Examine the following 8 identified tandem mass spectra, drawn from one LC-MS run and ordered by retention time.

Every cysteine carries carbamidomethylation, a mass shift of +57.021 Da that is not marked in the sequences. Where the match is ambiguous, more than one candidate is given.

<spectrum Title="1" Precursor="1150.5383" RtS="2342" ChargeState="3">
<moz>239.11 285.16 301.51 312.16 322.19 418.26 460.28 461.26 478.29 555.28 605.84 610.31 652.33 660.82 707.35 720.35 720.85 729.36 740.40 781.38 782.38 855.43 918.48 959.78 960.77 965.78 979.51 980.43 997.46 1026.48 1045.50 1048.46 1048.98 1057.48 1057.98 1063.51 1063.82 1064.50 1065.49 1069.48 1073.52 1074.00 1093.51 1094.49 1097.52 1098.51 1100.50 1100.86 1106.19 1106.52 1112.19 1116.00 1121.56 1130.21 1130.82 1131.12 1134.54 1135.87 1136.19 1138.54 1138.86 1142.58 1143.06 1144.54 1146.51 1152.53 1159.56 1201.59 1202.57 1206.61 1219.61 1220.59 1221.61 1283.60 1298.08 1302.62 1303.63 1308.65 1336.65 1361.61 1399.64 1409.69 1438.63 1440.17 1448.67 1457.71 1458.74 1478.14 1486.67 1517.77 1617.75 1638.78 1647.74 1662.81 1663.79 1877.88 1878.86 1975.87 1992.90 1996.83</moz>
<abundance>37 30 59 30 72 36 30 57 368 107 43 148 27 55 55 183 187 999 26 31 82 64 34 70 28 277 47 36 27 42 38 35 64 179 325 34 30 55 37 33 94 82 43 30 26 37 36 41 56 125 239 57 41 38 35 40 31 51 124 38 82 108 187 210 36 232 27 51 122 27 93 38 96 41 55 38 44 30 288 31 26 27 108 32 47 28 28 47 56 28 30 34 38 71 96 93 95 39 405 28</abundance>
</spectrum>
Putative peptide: DKPVDGSRPTPADSSGYFDHTPQNVGMDFRR (0.90)
Ion assignments:
HT internal: 239.11
PVD internal: 312.16
y3-H2O: 460.28
y3-NH3: 461.26
y3: 478.29
b5: 555.28
y10(2+): 610.31
y11(2+): 660.82
y12-H2O(2+): 720.35
y12-NH3(2+): 720.85
y12(2+): 729.36
y6: 781.38
b8: 855.43
y18-H2O(2+): 1048.46
y18-NH3(2+): 1048.98
y18(2+): 1057.48
y18(2+) iso1: 1057.98
b20(2+): 1065.49
y30(3+): 1112.19
b21(2+): 1116.00
precursor-H2O(3+): 1144.54
y10-H2O: 1201.59
y10-NH3: 1202.57
y10: 1219.61
b12: 1221.61
y23(2+): 1298.08
y11-NH3: 1303.63
a13: 1308.65
b13: 1336.65
y12: 1457.71
b28-NH3(2+): 1478.14
b28(2+): 1486.67
b18: 1877.88
b19-NH3: 1975.87
b19: 1992.90

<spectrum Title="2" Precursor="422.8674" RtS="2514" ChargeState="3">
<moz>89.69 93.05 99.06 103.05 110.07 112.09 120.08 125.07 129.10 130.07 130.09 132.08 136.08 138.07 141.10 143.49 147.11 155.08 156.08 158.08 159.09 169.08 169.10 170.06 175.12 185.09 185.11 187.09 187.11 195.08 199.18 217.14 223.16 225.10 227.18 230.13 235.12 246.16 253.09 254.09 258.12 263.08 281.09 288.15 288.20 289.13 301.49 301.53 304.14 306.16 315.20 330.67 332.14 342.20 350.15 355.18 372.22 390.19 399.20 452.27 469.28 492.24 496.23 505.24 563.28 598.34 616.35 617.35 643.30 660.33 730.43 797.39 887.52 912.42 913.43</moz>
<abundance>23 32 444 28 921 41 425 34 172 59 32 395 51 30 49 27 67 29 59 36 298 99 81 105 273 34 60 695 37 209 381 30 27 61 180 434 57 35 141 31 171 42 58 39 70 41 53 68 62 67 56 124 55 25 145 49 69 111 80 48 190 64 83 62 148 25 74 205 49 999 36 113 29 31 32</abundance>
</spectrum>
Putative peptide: AWPDHPAWMR (0.99)
Ion assignments:
imm. H: 110.07
imm. R-NH3: 112.09
PA-CO internal: 141.10
imm. W: 159.09
PA internal: 169.10
y1: 175.12
DH-CO internal: 225.10
a2: 230.13
HP internal: 235.12
DH internal: 253.09
b2: 258.12
y2-NH3: 289.13
b5(2+): 304.14
y2: 306.16
y5(2+): 330.67
PDH internal: 350.15
b3: 355.18
y6(2+): 399.20
y3: 492.24
y8-H2O(2+): 496.23
y8(2+): 505.24
y4: 563.28
y5-NH3: 643.30
y5: 660.33
y6: 797.39
y7: 912.42
y7 iso1: 913.43
Probably mixed in: LLFPGPAK/2 at m/z 421.76, with y1 147.11, b2 227.18, y3 315.20, y4 372.22, y5 469.28, y6 616.35

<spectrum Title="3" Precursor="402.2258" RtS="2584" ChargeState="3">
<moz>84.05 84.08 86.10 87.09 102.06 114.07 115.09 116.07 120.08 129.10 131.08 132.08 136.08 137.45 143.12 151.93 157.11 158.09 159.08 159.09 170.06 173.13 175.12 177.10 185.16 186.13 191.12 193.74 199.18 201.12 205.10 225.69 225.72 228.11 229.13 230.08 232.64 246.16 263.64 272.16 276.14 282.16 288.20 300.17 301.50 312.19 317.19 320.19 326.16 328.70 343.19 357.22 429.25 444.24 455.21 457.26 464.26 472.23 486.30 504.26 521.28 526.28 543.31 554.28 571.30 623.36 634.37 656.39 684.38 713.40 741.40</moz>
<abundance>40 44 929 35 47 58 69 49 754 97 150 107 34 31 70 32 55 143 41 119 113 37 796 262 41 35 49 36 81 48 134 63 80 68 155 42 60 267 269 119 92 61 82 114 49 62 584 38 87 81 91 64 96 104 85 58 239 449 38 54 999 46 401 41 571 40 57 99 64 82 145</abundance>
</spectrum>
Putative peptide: WREVLGFAAR (0.99)
Ion assignments:
imm. E-H2O: 84.05
imm. L/I: 86.10
imm. E: 102.06
imm. F: 120.08
y1-H2O: 157.11
y1-NH3: 158.09
imm. W: 159.09
y1: 175.12
GF-CO internal: 177.10
GF internal: 205.10
b3-NH3(2+): 228.11
y2-NH3: 229.13
y4(2+): 232.64
y2: 246.16
GFA internal: 276.14
y3-NH3: 300.17
y3: 317.19
b2-NH3: 326.16
b2: 343.19
a3: 444.24
b3-NH3: 455.21
y4: 464.26
b3: 472.23
y5-NH3: 504.26
y5: 521.28
a4: 543.31
b4-NH3: 554.28
b4: 571.30
y6: 634.37
a5: 656.39
b5: 684.38
b6: 741.40

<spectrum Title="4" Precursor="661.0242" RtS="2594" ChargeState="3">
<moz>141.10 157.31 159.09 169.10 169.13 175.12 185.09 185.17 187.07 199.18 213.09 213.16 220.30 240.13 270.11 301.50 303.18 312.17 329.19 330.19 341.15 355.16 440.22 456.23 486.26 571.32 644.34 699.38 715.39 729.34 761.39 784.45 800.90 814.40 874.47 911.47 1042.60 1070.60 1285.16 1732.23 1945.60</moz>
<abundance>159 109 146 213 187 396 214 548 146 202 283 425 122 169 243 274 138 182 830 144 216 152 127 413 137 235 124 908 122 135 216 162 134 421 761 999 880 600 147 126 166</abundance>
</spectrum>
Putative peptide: LLADRYAAPVPDGALEPGR (0.90)
Ion assignments:
AP-CO internal: 141.10
AP internal: 169.10
y1: 175.12
PD-CO internal: 185.09
a2: 199.18
PD internal: 213.09
AAP internal: 240.13
PDG internal: 270.11
y3-NH3: 312.17
y3: 329.19
PDGA internal: 341.15
y4-H2O: 440.22
y9(2+): 456.23
b9(2+): 486.26
y5: 571.32
y7: 699.38
y8: 814.40
b8: 874.47
y9: 911.47
a10: 1042.60
b10: 1070.60

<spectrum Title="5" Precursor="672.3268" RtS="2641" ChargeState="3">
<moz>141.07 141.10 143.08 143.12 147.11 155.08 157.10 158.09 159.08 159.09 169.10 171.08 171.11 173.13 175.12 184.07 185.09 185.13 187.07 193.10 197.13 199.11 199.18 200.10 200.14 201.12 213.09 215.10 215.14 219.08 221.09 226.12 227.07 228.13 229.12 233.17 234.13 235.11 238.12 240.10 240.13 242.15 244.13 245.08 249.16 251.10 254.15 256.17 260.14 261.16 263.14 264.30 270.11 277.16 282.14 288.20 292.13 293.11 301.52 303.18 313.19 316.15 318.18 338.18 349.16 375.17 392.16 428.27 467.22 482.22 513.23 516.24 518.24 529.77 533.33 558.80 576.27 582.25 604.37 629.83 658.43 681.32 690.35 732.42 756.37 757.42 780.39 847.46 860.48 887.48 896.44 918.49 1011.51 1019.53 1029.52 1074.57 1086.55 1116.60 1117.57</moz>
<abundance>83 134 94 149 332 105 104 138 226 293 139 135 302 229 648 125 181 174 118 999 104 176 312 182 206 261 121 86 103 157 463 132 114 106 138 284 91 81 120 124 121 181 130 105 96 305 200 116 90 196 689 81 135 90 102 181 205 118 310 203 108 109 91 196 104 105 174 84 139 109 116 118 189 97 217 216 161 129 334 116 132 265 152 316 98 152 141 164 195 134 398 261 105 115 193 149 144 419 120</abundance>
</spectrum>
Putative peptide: GYASLDYEPTGEQASSLVK (0.99)
Ion assignments:
y1: 147.11
a2: 193.10
y4-NH3(2+): 215.14
b2: 221.09
b3: 292.13
SLD internal: 316.15
PTGEQ internal: 513.23
y5: 533.33
y11(2+): 558.80
y6: 604.37
y7: 732.42
y9: 918.49
y10: 1019.53
y11: 1116.60

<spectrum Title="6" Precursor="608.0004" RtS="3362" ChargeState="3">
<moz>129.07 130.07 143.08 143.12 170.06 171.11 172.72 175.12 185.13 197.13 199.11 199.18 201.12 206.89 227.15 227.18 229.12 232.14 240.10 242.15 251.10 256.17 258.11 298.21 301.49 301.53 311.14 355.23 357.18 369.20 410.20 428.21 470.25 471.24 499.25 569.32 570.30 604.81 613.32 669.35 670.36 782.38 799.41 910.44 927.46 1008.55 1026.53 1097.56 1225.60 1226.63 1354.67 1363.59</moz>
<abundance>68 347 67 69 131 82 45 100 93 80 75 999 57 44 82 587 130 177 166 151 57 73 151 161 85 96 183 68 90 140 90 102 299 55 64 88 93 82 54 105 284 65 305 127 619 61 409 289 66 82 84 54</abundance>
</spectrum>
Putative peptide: LLAAVEQAVQETVTHGR (0.99)
Ion assignments:
AA internal: 143.08
AV-CO internal: 143.12
AV internal: 171.11
y1: 175.12
LA internal: 185.13
a2: 199.18
TV internal: 201.12
b2: 227.18
VE internal: 229.12
y2: 232.14
EQ-H2O internal: 240.10
AAV internal: 242.15
LAA internal: 256.17
EQ internal: 258.11
b3: 298.21
LAAV internal: 355.23
VEQ internal: 357.18
y3: 369.20
AVEQ internal: 428.21
y4: 470.25
y5: 569.32
y11-NH3(2+): 604.81
y11(2+): 613.32
y6: 670.36
y7-NH3: 782.38
y7: 799.41
y8-NH3: 910.44
y8: 927.46
y9: 1026.53
y10: 1097.56
y12: 1354.67

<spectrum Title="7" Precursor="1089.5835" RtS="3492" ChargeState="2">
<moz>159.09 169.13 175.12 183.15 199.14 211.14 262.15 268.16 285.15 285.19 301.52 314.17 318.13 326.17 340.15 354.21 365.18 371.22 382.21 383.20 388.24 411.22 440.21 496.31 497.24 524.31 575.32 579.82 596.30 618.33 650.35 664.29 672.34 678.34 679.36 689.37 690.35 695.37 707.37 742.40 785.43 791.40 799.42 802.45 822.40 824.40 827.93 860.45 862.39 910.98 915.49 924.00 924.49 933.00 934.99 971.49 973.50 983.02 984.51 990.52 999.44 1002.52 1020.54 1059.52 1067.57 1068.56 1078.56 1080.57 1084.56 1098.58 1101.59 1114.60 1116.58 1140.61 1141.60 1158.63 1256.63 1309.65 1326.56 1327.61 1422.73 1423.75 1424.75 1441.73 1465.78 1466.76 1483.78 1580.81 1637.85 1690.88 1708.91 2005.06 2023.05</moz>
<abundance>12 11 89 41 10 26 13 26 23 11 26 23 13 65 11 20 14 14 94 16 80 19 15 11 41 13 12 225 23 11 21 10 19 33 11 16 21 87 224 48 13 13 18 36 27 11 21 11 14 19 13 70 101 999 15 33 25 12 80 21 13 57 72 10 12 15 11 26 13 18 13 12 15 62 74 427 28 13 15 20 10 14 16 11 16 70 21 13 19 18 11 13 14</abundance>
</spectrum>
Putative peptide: VVDPLGNPIDGLGEIATEGRR (0.99)
Ion assignments:
y1: 175.12
PL-CO internal: 183.15
b2: 199.14
PL internal: 211.14
PLG internal: 268.16
LGN internal: 285.15
b3: 314.17
DPL internal: 326.17
y3-NH3: 371.22
PLGN internal: 382.21
y3: 388.24
b4: 411.22
NPID internal: 440.21
a5: 496.31
b5: 524.31
y11(2+): 579.82
y5: 618.33
y6-NH3: 672.34
b7-NH3: 678.34
y6: 689.37
b7: 695.37
y14(2+): 742.40
y7-NH3: 785.43
y15(2+): 799.42
y7: 802.45
y16(2+): 827.93
y18-H2O(2+): 924.00
y18-NH3(2+): 924.49
y18(2+): 933.00
y9-NH3: 971.49
y19(2+): 990.52
b20(2+): 1002.52
b10: 1020.54
precursor-H2O(2+): 1080.57
y10: 1101.59
y11-H2O: 1140.61
y11-NH3: 1141.60
y11: 1158.63
y12-NH3: 1256.63
y14-H2O: 1465.78
y14-NH3: 1466.76
y14: 1483.78
y15-NH3: 1580.81

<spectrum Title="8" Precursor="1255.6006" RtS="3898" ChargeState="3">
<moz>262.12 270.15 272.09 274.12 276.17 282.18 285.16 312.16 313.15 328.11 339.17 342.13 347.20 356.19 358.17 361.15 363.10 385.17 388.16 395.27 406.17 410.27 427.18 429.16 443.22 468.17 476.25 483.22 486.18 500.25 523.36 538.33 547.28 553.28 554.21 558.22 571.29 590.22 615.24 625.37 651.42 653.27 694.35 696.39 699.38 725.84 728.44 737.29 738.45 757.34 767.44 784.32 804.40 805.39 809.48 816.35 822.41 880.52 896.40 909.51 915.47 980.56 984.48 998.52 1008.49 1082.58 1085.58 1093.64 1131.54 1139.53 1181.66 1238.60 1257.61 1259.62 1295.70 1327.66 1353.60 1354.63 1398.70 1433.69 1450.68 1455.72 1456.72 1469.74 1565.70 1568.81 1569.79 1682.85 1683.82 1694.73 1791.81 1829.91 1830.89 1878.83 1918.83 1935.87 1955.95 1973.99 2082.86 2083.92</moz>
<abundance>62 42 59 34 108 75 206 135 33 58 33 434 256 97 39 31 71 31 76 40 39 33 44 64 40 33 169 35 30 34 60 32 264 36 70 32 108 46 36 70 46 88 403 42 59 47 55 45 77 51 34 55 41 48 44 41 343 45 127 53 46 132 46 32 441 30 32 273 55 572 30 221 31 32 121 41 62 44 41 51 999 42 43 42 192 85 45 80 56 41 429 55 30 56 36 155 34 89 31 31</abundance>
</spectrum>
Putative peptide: NVAASGAKPLAISDCLNFGSPEDPDVMWQFAEATR (0.99)
Ion assignments:
NF internal: 262.12
CL internal: 274.12
y2: 276.17
PLA internal: 282.18
b3: 285.16
PDV internal: 312.16
DPD internal: 328.11
b4-NH3: 339.17
PED internal: 342.13
y3: 347.20
b4: 356.19
SDC internal: 363.10
CLN internal: 388.16
PLAI internal: 395.27
NFGS internal: 406.17
AKPL internal: 410.27
DPDV internal: 427.18
SPED internal: 429.16
b5: 443.22
y4: 476.25
b6-NH3: 483.22
b6: 500.25
y5: 547.28
b7-H2O: 553.28
PEDPD internal: 554.21
b7: 571.29
PEDPDV internal: 653.27
y6: 694.35
b8: 699.38
y12(2+): 725.84
y7-H2O: 804.40
y7-NH3: 805.39
y7: 822.41
y15(2+): 896.40
b10: 909.51
b18(2+): 915.47
b11: 980.56
y8: 1008.49
b12: 1093.64
y9: 1139.53
y10: 1238.60
b14: 1295.70
y11: 1353.60
y12: 1450.68
b15: 1455.72
b15 iso1: 1456.72
y13: 1565.70
b16: 1568.81
b17: 1682.85
y14: 1694.73
y15: 1791.81
b18: 1829.91
y16: 1878.83
y17-NH3: 1918.83
y17: 1935.87
b20-H2O: 1955.95
b20: 1973.99

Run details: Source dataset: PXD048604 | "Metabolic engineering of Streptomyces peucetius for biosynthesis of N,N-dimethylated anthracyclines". Organism(s): Streptomyces peucetius subsp. caesius. Proteins were cut into peptides with trypsin. Fragmentation: HCD; instrument: Q Exactive HF.